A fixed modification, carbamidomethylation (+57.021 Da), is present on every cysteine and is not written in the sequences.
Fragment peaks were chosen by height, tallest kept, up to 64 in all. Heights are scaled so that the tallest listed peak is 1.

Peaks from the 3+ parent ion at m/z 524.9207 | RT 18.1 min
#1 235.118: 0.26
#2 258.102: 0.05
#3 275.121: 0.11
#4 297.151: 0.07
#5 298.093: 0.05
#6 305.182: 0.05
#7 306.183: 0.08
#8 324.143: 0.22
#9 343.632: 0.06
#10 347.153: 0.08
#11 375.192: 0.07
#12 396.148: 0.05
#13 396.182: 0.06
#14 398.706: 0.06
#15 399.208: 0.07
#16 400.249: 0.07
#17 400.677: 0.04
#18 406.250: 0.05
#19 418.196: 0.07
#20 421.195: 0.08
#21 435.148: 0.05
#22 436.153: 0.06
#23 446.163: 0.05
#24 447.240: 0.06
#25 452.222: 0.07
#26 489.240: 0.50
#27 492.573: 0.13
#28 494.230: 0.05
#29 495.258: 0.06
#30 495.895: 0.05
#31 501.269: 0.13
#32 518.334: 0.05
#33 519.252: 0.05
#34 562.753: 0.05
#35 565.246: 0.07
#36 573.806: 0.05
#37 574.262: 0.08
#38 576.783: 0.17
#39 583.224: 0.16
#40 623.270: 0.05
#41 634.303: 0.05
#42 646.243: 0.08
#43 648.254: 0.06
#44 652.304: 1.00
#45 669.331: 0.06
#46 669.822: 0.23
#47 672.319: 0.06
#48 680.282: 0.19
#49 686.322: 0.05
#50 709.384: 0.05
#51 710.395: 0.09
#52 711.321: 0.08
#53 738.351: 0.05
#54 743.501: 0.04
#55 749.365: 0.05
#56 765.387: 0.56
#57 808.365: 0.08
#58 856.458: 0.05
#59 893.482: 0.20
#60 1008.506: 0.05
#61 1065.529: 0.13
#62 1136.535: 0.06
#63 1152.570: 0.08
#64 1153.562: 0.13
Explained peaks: {"y3": 375.192, "y4": 489.240, "y5": 652.304, "y6": 765.387, "y7": 893.482, "y7++": 447.240, "y8": 1008.506, "y9": 1065.529, "y10": 1152.570, "y10++": 576.783, "y11++": 669.822, "y12++": 738.351, "y12+++": 492.573, "b2": 235.118, "b3": 421.195, "b5": 565.246, "b6": 680.282, "b7": 808.365, "b7-NH3++": 396.182, "b8-H2O++": 452.222, "prec-NH3+++": 519.252, "int(HW)": 324.143, "int(WSGD)": 446.163}
Top hit: PHWSGDKLYNEAR (confident, 99%)
PTMs: none | Calculated mass: 1571.7481 Da | Precursor mass error: -5.0 ppm | Source protein: Eosinophil peroxidase (Epx, P49290) | Position in protein: 408-420 | Taxon: Mus musculus | Neutral mass: 1571.740 Da | Peptide ends: one end was not made by the enzyme | Order not fixed by the main ion series: E11-R13

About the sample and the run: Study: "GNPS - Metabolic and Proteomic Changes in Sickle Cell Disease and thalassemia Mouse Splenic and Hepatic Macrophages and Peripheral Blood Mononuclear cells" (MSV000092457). The sample comes from Mus musculus. Experimental condition: material: spleen macrophages; health: beta-thalassemia; genotype: Hbbth3/+ (heterozygous beta1/beta2 globin deletion). The protein sample was treated with trypsin for digestion. Instrument | timsTOF Pro 2.